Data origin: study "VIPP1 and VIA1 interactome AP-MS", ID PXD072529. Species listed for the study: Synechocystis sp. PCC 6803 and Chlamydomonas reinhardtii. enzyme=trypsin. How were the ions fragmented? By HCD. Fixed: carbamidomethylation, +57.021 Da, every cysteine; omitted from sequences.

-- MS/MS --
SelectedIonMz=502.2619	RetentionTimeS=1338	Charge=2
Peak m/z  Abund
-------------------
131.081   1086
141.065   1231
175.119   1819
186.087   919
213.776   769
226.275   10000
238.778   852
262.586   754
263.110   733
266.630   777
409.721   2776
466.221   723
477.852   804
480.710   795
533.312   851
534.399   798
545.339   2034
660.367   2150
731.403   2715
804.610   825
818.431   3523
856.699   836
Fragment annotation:
| m/z | ion |
|---|---|
| 175.12 | y1 |
| 186.09 | b3 |
| 409.72 | y7++ |
| 545.34 | y4 |
| 660.37 | y5 |
| 731.40 | y6 |
| 818.43 | y7 |
Putative peptide: GGASADELKR - 99%
Mods: none
Error: -0.2 ppm
Share of listed intensity explained: 42%
Cleavages seen: 5 of 9
Protein: C2 NT-type domain-containing protein (CHLRE_09g392655v5, A0A2K3DEA8)
Residues: 641-650